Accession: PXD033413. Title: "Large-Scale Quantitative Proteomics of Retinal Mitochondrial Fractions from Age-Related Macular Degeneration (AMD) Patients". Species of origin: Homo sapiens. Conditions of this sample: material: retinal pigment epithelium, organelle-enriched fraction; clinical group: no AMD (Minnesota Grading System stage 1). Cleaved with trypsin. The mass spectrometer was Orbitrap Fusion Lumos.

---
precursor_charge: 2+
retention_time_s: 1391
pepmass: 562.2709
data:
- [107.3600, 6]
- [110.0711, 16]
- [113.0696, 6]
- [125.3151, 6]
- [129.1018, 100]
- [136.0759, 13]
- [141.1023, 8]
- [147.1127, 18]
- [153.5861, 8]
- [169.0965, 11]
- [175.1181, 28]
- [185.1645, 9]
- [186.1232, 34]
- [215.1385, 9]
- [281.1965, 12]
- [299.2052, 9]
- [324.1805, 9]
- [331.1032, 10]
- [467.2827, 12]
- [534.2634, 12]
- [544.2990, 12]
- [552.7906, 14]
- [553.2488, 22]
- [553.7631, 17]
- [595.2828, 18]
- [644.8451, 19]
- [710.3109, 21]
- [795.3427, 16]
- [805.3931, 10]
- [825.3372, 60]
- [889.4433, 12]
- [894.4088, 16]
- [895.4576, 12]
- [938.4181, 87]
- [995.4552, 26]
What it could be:
  GKLDDYQER, probability 99%
Modified residues: none | Molecular formula: C47H74N14O18 | Theoretical neutral mass: 1122.5306 Da | Precursor error: -2.9 ppm | Matched intensity: 44% | Bonds covered: 5 of 8 | Taxon: Homo sapiens | Measured neutral mass: 1122.527 Da | Stretches of unproven order: G1-K2, Y6-E8
What each peak is: y1 175.1181; y4 595.2828; y5 710.3109; y6 825.3372; y7 938.4181; b2 186.1232; b3 299.2052; b2-NH3 169.0965; b3-H2O 281.1965; parent-NH3^2+ 553.7631; Y immonium 136.0759